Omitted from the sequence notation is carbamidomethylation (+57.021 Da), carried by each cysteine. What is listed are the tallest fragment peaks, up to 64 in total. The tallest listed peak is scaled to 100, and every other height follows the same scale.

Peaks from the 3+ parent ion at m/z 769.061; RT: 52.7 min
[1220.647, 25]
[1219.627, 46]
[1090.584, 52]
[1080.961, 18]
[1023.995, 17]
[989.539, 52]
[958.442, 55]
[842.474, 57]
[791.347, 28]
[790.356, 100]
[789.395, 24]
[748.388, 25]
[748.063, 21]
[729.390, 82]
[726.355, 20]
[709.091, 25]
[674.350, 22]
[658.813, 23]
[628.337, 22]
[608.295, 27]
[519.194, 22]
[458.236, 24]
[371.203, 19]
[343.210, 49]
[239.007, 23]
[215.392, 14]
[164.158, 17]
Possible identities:
1. RVDM[+15.9949]ASNPAKETFITGLDAPR [99%]
Formula: C98H161N29O33S
Calculated monoisotopic mass: 2304.1532 Da
Cleavages seen: 11 of 20
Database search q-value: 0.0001
Taxon: Mus musculus
Precursor neutral mass: 2304.161 Da
Residues the ladder does not order: R1-D3, M4-N7, P8-A9, G16-L17, A19-R21
Peak assignments:
[1220.647, 25] <?>
[1219.627, 46] <y11>
[1090.584, 52] <y10>
[1080.961, 18] <?>
[1023.995, 17] <?>
[989.539, 52] <y9>
[958.442, 55] <b9>
[842.474, 57] <y8>
[791.347, 28] <?>
[790.356, 100] <b7>
[789.395, 24] <?>
[748.388, 25] <?>
[748.063, 21] <?>
[729.390, 82] <y7>
[726.355, 20] <b7-64>
[709.091, 25] <?>
[674.350, 22] <internal PAKETF>
[658.813, 23] <b12^2>
[628.337, 22] <y6>
[608.295, 27] <b11^2>
[519.194, 22] <?>
[458.236, 24] <y4>
[371.203, 19] <b3>
[343.210, 49] <y3>
[239.007, 23] <?>
[215.392, 14] <?>
[164.158, 17] <?>

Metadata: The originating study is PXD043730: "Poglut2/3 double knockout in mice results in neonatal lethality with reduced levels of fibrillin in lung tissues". Organism: Mus musculus. The study tests how loss of POGLUT2/3-mediated O-glucosylation affects fibrillins and other extracellular matrix proteins in mice. Primary fibroblasts from Poglut2/3 double knockout and wild-type mice were cultured, and conditioned medium and deposited extracellular matrix were analysed by glycoproteomics and label-free proteomics. Proteolysis: trypsin. Instrument = Q Exactive; fragmentation = HCD.